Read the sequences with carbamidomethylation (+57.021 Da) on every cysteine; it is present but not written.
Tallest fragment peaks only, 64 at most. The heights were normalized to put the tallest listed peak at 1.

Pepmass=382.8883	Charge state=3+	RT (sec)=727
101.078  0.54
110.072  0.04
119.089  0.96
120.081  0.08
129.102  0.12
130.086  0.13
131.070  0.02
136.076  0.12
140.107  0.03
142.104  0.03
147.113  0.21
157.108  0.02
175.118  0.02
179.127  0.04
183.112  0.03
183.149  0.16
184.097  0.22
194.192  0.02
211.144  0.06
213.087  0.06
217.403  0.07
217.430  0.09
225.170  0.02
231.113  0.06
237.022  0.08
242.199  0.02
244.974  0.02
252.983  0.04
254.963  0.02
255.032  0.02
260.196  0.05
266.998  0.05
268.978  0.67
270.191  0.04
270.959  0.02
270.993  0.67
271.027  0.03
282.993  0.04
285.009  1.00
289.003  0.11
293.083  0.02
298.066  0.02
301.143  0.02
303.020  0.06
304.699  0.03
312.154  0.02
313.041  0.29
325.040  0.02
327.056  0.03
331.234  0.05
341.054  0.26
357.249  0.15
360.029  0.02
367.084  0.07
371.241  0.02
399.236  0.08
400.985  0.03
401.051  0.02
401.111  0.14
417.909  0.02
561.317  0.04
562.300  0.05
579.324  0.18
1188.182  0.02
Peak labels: y1 147.11 | y3 357.25 | y1-NH3 130.09 | y1-H2O 129.10 | Y immonium 136.08 | b3 399.24 | b4 562.30 | y2 260.20 | b2 270.19 | y3(2+) 179.13 | a3 371.24 | a2 242.20
Assignment: RLEYK(+100.02)PIK (90%)
PTMs: succinylation on K5
Formula: C53H87N13O15
Error: -1.2 ppm
Share of listed intensity explained: 13%
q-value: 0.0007
Order not shown by the fragments: R1-L2

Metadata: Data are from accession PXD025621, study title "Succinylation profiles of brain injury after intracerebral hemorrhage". The analysed material came from Mus musculus. Sample conditions: strain: C57BL/6; material: brain tissue; treatment: sham (saline injection); time: 3 days after surgery; extract: succinyllysine-enriched peptides. The peptides come from proteins digested with trypsin. Acquired on Q Exactive HF with HCD.